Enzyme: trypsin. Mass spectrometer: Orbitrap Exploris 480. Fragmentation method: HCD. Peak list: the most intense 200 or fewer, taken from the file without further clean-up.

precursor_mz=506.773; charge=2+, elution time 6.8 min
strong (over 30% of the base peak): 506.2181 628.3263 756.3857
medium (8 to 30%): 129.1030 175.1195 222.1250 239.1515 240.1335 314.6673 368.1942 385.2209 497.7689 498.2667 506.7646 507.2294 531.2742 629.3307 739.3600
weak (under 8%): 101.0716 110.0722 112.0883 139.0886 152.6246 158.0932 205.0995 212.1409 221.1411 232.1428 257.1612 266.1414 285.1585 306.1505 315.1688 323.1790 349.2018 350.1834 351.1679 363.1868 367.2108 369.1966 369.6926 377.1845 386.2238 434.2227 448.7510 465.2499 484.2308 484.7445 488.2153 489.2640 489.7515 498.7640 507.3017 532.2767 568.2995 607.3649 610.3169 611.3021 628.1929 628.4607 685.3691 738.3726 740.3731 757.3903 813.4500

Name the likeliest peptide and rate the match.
{"QKQPPAMGR": "99%"}

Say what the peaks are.
628.3263 y(6), 756.3857 y(7), 497.7689 precursor-H2O²⁺, 629.3307 y(6) isotope, 239.1515 b(2)-H2O, 498.2667 precursor-H2O²⁺ isotope, 385.2209 b(3), 531.2742 y(5), 240.1335 b(2)-NH3, 739.3600 y(7)-NH3, 314.6673 y(6)²⁺, 368.1942 b(3)-NH3, 175.1195 y(1), 757.3903 y(7) isotope, 257.1612 b(2), 367.2108 b(3)-H2O, 101.0716 a(1), 498.7640 precursor-H2O²⁺ 2nd isotope, 532.2767 y(5) isotope, 315.1688 y(6)²⁺ isotope, 611.3021 y(6)-NH3, 386.2238 b(3) isotope, 112.0883 imm. R-NH3, 434.2227 y(4), 266.1414 y(5)²⁺, 369.1966 b(3)-NH3 isotope, 158.0932 y(1)-NH3, 363.1868 y(3), 232.1428 y(2), 465.2499 b(4)-NH3, 306.1505 y(6)-NH3²⁺

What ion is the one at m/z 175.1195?
m/z 175.1195 is due to y(1), that is, the last residue (R), charge 1+.

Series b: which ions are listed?
b2 and b3.

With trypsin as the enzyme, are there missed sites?
1 missed: after K2.

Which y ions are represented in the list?
y1, y2, y3, y4, y5, y6 and y7.